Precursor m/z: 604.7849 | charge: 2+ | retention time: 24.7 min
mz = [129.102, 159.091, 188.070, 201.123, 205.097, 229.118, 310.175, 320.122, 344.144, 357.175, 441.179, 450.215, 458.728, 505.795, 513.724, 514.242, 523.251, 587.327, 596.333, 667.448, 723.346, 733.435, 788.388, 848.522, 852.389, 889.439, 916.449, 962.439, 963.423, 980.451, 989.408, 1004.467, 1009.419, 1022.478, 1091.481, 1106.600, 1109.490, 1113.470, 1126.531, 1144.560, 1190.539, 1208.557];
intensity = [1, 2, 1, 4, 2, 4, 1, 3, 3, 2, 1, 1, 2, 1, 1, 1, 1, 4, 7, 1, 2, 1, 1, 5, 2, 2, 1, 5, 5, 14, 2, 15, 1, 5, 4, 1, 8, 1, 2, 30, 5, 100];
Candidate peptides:
1. VEQEM(ox)KKDW (99%)
Intensity explained: 68%
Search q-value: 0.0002
Protein match: 26S proteasome non-ATPase regulatory subunit 6 (PSMD6, Q15008)
Location: 278-286
Neutral mass: 1207.555 Da
Order not shown by the fragments: M5-K7
Marked peaks: 159.091 -> immonium W, 201.123 -> a2, 205.097 -> y1, 229.118 -> b2, 320.122 -> y2, 357.175 -> b3, 723.346 -> y5, 788.388 -> y6-CH4SO, 852.389 -> y6, 889.439 -> b7, 916.449 -> y7-CH4SO, 962.439 -> y7-H2O, 963.423 -> y7-NH3, 980.451 -> y7, 1004.467 -> b8, 1091.481 -> y8-H2O, 1109.490 -> y8, 1208.557 -> precursor

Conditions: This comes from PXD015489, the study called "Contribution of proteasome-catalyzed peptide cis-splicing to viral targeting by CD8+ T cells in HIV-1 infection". This sample is of Homo sapiens origin. The study asks whether proteasome-catalyzed peptide cis-splicing generates HLA class I-bound HIV-1 epitopes on infected cells. HLA-I peptides were immunoprecipitated from HIV-1-infected and uninfected human cell lines (C8166 T cells and CD4.221 single HLA allele transfectants) and sequenced de novo by LC-MS/MS to find spliced viral peptides. Experimental condition: strain: C8166; material: T cell line cells; treatment: HIV-1 IIIB infection; extract: HLA class I-bound peptides (W6/32 immunoprecipitation). No protease digestion was performed before the peptides were measured. MS/MS acquired on Orbitrap Fusion Lumos.